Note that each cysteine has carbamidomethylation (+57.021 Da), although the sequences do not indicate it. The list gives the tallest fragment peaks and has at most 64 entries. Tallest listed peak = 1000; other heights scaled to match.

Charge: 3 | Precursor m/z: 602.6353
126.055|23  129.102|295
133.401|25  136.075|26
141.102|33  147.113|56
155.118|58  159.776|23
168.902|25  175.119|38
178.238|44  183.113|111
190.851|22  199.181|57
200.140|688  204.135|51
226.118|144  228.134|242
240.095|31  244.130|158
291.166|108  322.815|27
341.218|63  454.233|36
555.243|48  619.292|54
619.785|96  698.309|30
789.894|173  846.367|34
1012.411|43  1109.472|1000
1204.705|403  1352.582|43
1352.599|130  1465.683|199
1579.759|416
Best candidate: NLLLDKPNAEDEYSGK, 99%
Error: -0.1 ppm; Matched intensity: 67%; Measured neutral mass: 1804.884 Da; Order not shown by the fragments: N1-L2, N8-E10, D11-E12
Fragment ions: y1 147.11 | y2 204.14 | y3 291.17 | y4 454.23 | y6 698.31 | y9 1012.41 | y10 1109.47 | y10++ 555.24 | y11++ 619.29 | y12 1352.60 | y13 1465.68 | y14++ 789.89 | b2 228.13 | b3 341.22 | y1-H2O 129.10 | a2 200.14 | internal-DK 244.13 | immonium Y 136.08

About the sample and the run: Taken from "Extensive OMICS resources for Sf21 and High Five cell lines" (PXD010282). Species listed for the study: Spodoptera frugiperda and Trichoplusia ni. Experimental condition: strain: High Five; material: cells; extract: tryptic peptides, high pH reversed-phase prefractionated; method: MaxQuant Andromeda peak list, HCD FTMS. The digesting enzyme was trypsin. Fragments with a clear isotope pattern were recalculated as singly charged ions.